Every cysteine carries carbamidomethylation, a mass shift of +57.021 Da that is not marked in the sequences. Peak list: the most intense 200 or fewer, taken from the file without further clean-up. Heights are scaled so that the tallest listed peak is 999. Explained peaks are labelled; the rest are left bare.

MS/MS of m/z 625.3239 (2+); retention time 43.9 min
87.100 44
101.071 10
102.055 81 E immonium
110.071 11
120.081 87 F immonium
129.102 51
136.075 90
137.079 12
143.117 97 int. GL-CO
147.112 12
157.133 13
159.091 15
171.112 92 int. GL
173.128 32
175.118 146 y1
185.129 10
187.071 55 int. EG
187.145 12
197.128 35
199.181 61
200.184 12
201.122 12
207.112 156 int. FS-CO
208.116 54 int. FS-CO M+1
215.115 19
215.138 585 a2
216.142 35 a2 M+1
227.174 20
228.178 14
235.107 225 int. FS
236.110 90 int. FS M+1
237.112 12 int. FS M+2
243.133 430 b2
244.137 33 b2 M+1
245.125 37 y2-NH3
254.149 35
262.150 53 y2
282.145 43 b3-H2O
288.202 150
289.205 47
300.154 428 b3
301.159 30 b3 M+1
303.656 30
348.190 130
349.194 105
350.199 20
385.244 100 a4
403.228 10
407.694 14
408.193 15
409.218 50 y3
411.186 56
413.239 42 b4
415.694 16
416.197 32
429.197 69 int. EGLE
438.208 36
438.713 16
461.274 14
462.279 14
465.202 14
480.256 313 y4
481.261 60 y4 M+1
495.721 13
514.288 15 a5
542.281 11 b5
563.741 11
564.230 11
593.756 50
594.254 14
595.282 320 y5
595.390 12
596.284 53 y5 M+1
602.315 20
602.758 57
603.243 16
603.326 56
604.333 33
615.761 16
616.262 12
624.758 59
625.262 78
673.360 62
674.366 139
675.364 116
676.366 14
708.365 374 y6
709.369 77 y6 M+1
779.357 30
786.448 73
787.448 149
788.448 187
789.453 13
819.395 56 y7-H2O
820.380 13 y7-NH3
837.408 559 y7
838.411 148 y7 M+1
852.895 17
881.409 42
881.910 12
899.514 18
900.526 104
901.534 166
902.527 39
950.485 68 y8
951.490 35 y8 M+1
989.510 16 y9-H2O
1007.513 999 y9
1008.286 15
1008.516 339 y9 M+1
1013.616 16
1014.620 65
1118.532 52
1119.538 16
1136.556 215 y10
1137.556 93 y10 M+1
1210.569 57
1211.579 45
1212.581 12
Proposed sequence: IEGLEIDAFSR
ID confidence: high, 99%
Modifications: none | Elemental formula: C55H88N14O19 | Theoretical neutral mass: 1248.6350 Da | Explained intensity: 68%

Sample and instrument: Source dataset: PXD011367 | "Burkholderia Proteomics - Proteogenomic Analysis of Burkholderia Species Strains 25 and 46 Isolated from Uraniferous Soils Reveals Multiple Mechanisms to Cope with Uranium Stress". The origin of the sample is Burkholderia sp. H5.7(2011). Sample conditions: strain: SRS-46; genome: SAMN08567954; material: cells; treatment: uranyl nitrate; dose: 1000 µM uranium; time: 1 day; medium: 4 M medium with 0.04% yeast extract. Proteins were subjected to digestion with trypsin. Analysis was carried out on Q Exactive.